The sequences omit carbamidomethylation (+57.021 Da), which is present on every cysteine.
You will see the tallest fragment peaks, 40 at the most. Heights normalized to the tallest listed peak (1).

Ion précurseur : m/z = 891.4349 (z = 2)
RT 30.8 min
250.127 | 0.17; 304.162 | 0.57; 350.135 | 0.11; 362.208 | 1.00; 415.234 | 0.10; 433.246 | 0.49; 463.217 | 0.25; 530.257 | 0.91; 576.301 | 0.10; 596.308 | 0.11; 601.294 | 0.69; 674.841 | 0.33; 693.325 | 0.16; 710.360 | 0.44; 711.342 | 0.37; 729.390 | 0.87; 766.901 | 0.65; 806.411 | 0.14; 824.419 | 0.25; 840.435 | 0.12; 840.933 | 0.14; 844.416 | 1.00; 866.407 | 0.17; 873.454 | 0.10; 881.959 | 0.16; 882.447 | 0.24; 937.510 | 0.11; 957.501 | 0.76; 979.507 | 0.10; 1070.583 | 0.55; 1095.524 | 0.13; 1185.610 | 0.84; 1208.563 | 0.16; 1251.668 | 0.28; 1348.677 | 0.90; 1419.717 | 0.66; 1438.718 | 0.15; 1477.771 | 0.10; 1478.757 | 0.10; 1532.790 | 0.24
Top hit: QNTPFVMVTAGDAFQR (60%)
Neutral mass: 1780.855 Da
Annotated peaks:
693.325  y_6
1095.524  y_10
1438.718  y_13
711.342  y_13-NH3++
882.447  prec-H2O++
Looks chimeric with: IFDSLNDLGSMEVSTR (2+, m/z 892.42): b_4 463.217, b_5 576.301, y_8 866.407, y_11 1208.563

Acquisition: Organism of origin: Myxococcus xanthus DK 1622. Proteolytic enzyme: trypsin. Mass spectrometer Orbitrap Exploris 480, fragmentation HCD.